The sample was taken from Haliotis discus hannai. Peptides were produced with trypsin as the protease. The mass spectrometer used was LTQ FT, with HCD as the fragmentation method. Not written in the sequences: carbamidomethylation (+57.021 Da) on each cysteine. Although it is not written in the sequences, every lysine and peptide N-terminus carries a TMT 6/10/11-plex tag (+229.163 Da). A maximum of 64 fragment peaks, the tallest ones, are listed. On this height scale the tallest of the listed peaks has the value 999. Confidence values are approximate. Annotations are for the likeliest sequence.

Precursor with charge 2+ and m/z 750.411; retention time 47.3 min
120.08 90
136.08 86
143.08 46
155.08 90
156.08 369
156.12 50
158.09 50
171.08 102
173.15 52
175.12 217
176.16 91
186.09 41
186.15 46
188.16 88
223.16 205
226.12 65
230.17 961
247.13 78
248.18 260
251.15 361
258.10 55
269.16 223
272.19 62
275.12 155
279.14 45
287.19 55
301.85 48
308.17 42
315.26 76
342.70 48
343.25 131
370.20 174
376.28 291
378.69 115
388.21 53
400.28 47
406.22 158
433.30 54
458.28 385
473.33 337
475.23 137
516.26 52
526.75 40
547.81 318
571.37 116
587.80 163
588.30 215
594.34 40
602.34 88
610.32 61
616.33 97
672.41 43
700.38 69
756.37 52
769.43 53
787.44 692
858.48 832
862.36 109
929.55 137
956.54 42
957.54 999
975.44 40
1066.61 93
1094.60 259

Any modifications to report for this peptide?
The answer is no.

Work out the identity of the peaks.
y1 156.08 | tag ion 230.17 | int. HH-CO 247.13 | y2-H2O 251.15 | y2 269.16 | int. HH 275.12 | int. AVH 308.17 | a1 315.26 | b1 343.25 | y3-H2O 388.21 | y3 406.22 | b2 458.28 | b8++ 547.81 | b3 571.37 | b9++ 616.33 | b4 672.41 | b5-H2O 769.43 | b5 787.44 | b6 858.48 | a7 929.55 | b7 957.54 | a8 1066.61 | b8 1094.60

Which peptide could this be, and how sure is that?
LDITDAVHHLH (confidence 99%)

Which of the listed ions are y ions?
y1, y2 and y3.

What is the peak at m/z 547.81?
m/z 547.81 corresponds to b8++, i.e. the first 8 residues (LDITDAVH), charge 2+.

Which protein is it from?
Hemocyanin type 1 (A0A7R6RYX0), residues 3276 to 3286.